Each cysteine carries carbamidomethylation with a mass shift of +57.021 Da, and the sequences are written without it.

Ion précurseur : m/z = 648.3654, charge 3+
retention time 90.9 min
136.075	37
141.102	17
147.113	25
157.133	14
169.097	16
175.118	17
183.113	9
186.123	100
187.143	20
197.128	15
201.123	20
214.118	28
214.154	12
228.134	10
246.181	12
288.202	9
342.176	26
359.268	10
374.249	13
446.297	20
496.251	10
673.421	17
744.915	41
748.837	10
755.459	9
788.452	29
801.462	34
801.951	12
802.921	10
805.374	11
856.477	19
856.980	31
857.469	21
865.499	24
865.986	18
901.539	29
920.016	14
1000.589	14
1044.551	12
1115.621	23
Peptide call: NVQITGSKDVIDNISLVK
Confidence: 99%
Next best: none found
Modified residues: none
Molecular formula: C84H147N23O29
Error: +0.4 ppm
Explained intensity: 64%
Cleavages seen: 12 of 17
From protein: YbbR-like domain-containing protein (BATR1942_19535, A0ABN3ZH51)
Stretches of unproven order: N1-V2, T5-K8, N13-I14
Fragment ions:
136.075	37 ?
141.102	17 ?
147.113	25 y1
157.133	14 ?
169.097	16 ?
175.118	17 ?
183.113	9 int(IS-H2O)
186.123	100 a2
187.143	20 ?
197.128	15 ?
201.123	20 int(IS)
214.118	28 b2
214.154	12 ?
228.134	10 int(VQ)
246.181	12 y2
288.202	9 ?
342.176	26 b3
359.268	10 y3
374.249	13 ?
446.297	20 y4
496.251	10 ?
673.421	17 y6
744.915	41 y14++
748.837	10 ?
755.459	9 ?
788.452	29 y7
801.462	34 y15++
801.951	12 ?
802.921	10 ?
805.374	11 ?
856.477	19 y16-H2O++
856.980	31 y16-NH3++
857.469	21 ?
865.499	24 y16++
865.986	18 ?
901.539	29 y8
920.016	14 ?
1000.589	14 y9
1044.551	12 ?
1115.621	23 y10

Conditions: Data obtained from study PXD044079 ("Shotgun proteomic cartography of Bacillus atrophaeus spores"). Sampled organism(s): Bacillus atrophaeus ATCC 9372. Sample details: strain: ATCC 9372; material: spores; extract: SDS-PAGE single band, trypsin digest. Proteins were proteolysed with trypsin. Acquired on Q Exactive HF.